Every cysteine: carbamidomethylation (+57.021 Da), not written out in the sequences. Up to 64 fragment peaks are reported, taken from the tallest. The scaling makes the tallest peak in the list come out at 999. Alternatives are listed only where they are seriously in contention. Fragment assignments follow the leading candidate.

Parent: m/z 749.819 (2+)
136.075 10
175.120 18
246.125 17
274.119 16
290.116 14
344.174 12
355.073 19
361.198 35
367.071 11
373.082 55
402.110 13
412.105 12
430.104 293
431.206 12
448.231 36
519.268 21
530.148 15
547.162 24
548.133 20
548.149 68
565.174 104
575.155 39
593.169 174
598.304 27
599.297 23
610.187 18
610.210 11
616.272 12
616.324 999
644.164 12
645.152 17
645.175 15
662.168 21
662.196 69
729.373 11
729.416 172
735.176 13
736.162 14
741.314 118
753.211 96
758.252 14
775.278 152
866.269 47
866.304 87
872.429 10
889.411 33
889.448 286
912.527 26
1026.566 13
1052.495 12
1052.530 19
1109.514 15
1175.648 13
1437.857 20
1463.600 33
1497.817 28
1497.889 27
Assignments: [(136.075, "imm(Y)"), (175.120, "y1"), (246.125, "int. SW-CO"), (274.119, "int. SW"), (344.174, "y2-NH3"), (361.198, "y2"), (373.082, "b3-NH3"), (430.104, "b4-NH3"), (431.206, "y3-NH3"), (448.231, "y3"), (519.268, "y4"), (593.169, "b5-NH3"), (598.304, "y5-H2O"), (599.297, "y5-NH3"), (610.187, "b5"), (616.324, "y5"), (729.416, "y6"), (741.314, "precursor-NH3++"), (753.211, "b6-NH3"), (866.269, "b7-NH3"), (889.448, "y7"), (1052.495, "y8"), (1109.514, "y9")]
Best match: CDNGYCIPASWR, probability 0.99
Chemical formula: C63H91N19O20S2
Matched intensity: 71%
Precursor neutral mass: 1497.623 Da

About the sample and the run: Species sampled: Rattus rattus. Sample details: extract: purified megalin with co-purified proteins. Enzymatic digestion was performed using trypsin. The mass spectrometer was TripleTOF 5600.